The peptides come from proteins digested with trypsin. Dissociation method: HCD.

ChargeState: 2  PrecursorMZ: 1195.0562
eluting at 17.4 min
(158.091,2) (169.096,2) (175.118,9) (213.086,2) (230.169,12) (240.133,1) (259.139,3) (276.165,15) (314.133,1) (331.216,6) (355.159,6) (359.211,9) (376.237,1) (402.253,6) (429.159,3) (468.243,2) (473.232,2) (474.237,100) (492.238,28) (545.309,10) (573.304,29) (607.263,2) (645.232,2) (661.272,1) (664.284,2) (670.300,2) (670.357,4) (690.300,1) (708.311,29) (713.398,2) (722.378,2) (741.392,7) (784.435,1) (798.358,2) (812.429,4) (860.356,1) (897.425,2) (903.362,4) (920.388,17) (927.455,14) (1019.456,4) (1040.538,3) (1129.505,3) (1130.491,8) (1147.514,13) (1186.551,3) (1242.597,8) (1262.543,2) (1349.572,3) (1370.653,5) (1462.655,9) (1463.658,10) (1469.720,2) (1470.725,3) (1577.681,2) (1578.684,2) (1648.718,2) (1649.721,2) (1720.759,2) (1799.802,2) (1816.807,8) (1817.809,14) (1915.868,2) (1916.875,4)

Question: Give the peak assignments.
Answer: 175.118 (y1+ +R), 276.165 (y2+ +T), 492.238 (y4+ +SE), 607.263 (y5+ +D), 708.311 (y6+ +T), 920.388 (y8+ +PD), 1019.456 (y9+ +V), 1147.514 (y10+ +Q), 1262.543 (y11+ +D), 1349.572 (y12+ +S), 1462.655 (y13+ +L), 1577.681 (y14+ +D), 1648.718 (y15+ +A), 1816.807 (y17+ +PA), 1915.868 (y18+ +V), 359.211 (b1+ +(+229.16)-E), 474.237 (b2+ +D), 573.304 (b3+ +V), 670.357 (b4+ +P), 741.392 (b5+ +A), 812.429 (b6+ +A), 927.455 (b7+ +D), 1040.538 (b8+ +L), 1242.597 (b10+ +SD), 1370.653 (b11+ +Q), 1469.720 (b12+ +V), 158.091 (y1-NH3+), 259.139 (y2-NH3+), 690.300 (y6-H2O+), 903.362 (y8-NH3+), 1129.505 (y10-H2O+), 1130.491 (y10-NH3+), 331.216 (a1+), 545.309 (a3+), 713.398 (a5+), 784.435 (a6+), 1186.551 (precursor-NH3++), 169.096 (internal PA), 213.086 (internal PD), 240.133 (internal PAA), 314.133 (internal PDT), 355.159 (internal PAAD), 429.159 (internal PDTD), 468.243 (internal PAADL), 645.232 (internal PDTDSE), 230.169 (cleaved tag), 1463.658 (y13+ iso1), 1470.725 (b12+ iso1), 1578.684 (y14+ iso1), 1649.721 (y15+ iso1), 1817.809 (y17+ iso1)

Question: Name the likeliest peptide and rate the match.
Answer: (+229.16)-EDVPAADLSDQVPDTDSETR
Est. probability: 0.99

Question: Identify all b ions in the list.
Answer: b1, b2, b3, b4, b5, b6, b7, b8, b10, b11 and b12.